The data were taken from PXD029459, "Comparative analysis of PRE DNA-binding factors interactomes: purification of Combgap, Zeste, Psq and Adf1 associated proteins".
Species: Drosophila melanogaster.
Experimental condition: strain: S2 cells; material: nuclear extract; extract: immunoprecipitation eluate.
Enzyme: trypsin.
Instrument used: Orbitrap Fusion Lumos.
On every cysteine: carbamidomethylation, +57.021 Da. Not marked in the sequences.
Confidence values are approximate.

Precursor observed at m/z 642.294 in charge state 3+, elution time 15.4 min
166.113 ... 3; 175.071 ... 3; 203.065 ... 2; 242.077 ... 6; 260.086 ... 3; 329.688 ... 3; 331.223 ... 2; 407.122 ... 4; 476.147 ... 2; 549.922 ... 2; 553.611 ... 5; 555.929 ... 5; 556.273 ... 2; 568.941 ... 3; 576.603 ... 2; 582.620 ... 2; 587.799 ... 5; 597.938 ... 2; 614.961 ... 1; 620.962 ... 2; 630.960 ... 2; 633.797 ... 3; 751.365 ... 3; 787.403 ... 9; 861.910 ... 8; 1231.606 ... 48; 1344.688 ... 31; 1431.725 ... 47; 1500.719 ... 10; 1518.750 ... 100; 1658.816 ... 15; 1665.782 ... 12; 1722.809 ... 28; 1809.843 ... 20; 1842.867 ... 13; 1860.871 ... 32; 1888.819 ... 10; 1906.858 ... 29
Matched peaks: y2 331.223, y2 2+ 166.113, y5 2+ 329.688, y6 787.403, y10 2+ 587.799, y11 1231.606, y12 1344.688, y13 1431.725, y14 1518.750, y15 1665.782, y16 1722.809, y16 2+ 861.910, y17 1809.843, b2 203.065, b3 260.086, b4 407.122, y14-H2O 1500.719, y14-NH3 2+ 751.365, y16-CH4SO 1658.816, b3-H2O 242.077, b5-H2O 476.147, a2 175.071, p-CH4SO 3+ 620.962
Leading candidate: DSGM(ox)SSLGGSKDETPERR
Conf.: firm
Calculated monoisotopic mass: 1923.8592 Da | Bond coverage: 11 of 17 | Species: Drosophila melanogaster